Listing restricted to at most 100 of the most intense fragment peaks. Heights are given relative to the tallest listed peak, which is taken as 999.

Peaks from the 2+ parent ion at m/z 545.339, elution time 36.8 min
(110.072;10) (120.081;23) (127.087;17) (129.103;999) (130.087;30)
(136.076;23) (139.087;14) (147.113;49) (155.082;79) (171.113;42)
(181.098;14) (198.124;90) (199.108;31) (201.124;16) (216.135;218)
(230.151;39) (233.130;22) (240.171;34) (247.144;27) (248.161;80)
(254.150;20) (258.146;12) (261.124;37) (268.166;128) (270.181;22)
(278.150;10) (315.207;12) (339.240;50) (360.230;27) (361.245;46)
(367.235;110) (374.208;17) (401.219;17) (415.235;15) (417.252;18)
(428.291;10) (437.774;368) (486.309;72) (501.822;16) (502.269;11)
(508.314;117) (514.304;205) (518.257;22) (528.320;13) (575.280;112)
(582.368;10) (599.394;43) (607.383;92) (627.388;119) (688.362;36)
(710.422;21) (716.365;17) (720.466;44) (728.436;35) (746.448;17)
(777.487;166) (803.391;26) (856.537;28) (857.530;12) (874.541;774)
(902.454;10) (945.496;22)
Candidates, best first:
  SKPGIVFITK (99%)
Chemical formula: C52H88N12O13
Cleavages seen: 9 of 9
Source protein: C-C motif chemokine 14 (CCL14, Q16627)
Position in protein: 60-69
Species: Homo sapiens
Peak identities:
ion	m/z
y1-H2O	129.103
y8	874.541
y8^2+	437.774
b2	216.135
PGIVF internal	514.304
y7	777.487
PGI internal	268.166
PGIVFI internal	627.388
y4	508.314
PGIV internal	367.235
y5	607.383
b2-H2O	198.124
y2	248.161
PG internal	155.082
y1	147.113
y3	361.245
y6	720.466
GI internal	171.113
y2-H2O	230.151
b2-NH3	199.108
y1-NH3	130.087
y8-H2O	856.537
VF internal	247.144
IVF internal	360.230
F immonium	120.081
GIV internal	270.181
GIVF internal	417.252
PG-CO internal	127.087
y9^2+	501.822
b6	582.368

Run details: Origin (species): Homo sapiens. These are HCD spectra.